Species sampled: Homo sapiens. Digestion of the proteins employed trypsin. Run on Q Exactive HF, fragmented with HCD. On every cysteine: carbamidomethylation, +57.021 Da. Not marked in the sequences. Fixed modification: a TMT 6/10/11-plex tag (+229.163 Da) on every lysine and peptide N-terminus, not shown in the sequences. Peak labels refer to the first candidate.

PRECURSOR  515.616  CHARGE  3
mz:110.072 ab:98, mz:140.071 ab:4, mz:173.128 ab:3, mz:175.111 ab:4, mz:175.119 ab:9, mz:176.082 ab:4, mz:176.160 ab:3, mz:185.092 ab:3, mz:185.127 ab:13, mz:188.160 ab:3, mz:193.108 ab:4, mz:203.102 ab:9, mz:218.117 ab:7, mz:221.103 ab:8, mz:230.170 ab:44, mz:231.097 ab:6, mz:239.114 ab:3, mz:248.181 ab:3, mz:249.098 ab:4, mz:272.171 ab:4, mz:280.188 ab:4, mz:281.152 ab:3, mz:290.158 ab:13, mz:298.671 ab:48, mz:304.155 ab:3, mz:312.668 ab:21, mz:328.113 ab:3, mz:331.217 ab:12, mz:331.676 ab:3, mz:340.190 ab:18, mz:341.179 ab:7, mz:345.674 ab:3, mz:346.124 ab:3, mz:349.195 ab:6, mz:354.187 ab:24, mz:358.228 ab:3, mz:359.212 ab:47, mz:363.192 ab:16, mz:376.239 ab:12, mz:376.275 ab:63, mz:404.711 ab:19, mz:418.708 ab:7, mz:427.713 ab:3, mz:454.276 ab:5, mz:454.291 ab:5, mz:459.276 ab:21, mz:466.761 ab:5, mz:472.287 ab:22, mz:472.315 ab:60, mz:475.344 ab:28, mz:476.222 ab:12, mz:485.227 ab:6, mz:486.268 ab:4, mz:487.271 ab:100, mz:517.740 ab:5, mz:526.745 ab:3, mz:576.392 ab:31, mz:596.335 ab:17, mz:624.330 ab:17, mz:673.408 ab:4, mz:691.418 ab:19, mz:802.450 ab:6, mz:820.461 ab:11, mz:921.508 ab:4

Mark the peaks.
110.07 (imm(H)) | 203.10 (internal TE-CO) | 221.10 (internal HT-H2O) | 230.17 (cleaved tag) | 231.10 (internal TE) | 239.11 (internal HT) | 280.19 (y3-NH3++) | 304.16 (b3-NH3++) | 312.67 (b3++) | 328.11 (internal TED-H2O) | 331.22 (a1) | 346.12 (internal TED) | 354.19 (b4-H2O++) | 359.21 (b1) | 363.19 (b4++) | 376.28 (y1) | 418.71 (b5-H2O++) | 427.71 (b5++) | 459.28 (a2) | 475.34 (y2) | 476.22 (b6-H2O++) | 485.23 (b6++) | 487.27 (b2) | 526.75 (b7-H2O++) | 576.39 (y3) | 596.34 (a3) | 624.33 (b3) | 673.41 (y4-H2O) | 691.42 (y4) | 802.45 (y5-H2O) | 820.46 (y5) | 921.51 (y6)

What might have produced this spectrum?
EQHTEDTVK
ID confidence: confident
Competing matches: nothing close

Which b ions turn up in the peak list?
b1, b2, b3, b4, b5 and b6.